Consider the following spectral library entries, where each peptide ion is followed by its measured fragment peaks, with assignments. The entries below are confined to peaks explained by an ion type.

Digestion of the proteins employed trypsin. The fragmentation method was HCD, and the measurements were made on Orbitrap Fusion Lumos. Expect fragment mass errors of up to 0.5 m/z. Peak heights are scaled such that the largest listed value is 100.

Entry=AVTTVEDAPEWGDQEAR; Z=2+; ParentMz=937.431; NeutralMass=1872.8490
171.2|9 b2
355.3|24 b4-H2O
454.4|12 b5-H2O
503.4|22 y4
675.4|15 y6
861.5|19 y7
1087.6|100 y9
1088.6|40 y9 isotope
1158.6|40 y10
1159.6|20 y10 isotope
1273.6|34 y11
1274.6|15 y11 isotope
1384.7|9 y12-H2O
1402.7|55 y12
1403.7|29 y12 isotope
1501.8|14 y13
END
Match confidence: 99%

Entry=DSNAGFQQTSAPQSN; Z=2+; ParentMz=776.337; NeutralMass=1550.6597
203.1|11 b2
220.1|15 y2
317.1|10 b3
388.3|11 b4
427.2|19 b5-H2O or y4-H2O
428.2|41 b5-NH3 or y4-NH3
445.3|100 y4 or b5
499.3|14 y5-NH3
516.3|14 y5
575.3|10 b6-NH3
592.4|14 b6
703.3|9 b7-NH3
END
Match confidence: 99%